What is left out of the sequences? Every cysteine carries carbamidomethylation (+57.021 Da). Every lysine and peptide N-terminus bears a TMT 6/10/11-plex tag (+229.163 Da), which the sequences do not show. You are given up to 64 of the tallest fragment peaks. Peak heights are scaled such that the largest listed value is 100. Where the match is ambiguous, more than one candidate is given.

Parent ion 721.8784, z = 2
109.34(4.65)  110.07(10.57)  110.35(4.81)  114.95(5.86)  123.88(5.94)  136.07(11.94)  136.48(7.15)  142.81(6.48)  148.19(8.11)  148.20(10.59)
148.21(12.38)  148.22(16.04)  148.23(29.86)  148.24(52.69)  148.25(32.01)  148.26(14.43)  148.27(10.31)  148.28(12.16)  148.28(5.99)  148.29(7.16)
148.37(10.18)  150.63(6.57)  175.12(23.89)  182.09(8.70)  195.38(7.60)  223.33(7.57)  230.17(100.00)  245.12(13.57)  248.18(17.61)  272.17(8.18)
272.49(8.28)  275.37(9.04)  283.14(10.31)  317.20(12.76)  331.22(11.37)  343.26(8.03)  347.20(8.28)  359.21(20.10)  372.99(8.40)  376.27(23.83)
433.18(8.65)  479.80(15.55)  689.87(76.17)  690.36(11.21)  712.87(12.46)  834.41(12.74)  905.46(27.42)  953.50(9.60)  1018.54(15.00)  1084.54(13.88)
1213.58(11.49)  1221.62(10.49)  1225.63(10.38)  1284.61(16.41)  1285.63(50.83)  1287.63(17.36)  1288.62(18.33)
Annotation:
ion	m/z
intact tag	230.17
b_7	905.46
y_1	175.12
b_1	359.21
b_8	1018.54
y_10	1084.54
y_2-NH3	245.12
b_6	834.41
p-H2O++	712.87
imm. Y	136.07
a_1	331.22
y_9	953.50
Putative IDs:
1. EMGSSIALYSR (prob. 0.99)
Elemental formula: C59[13C]4H104N15[15N]O20S
Theoretical neutral mass: 1441.7438 Da
Error: -1.1 ppm
Intensity explained: 29%
Source protein: Histidine kinase/HSP90-like ATPase domain-containing protein (TRAP1, A0ABI7WSF0)
Position in protein: 372-382
Neutral mass: 1441.742 Da
Residues the ladder does not order: G3-I6, Y9-S10

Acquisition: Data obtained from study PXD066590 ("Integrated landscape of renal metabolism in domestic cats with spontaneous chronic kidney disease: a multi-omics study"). Organism: Felis catus. Sample conditions: material: kidney cortex. Protein cleavage by trypsin. Which instrument? Orbitrap Fusion Lumos.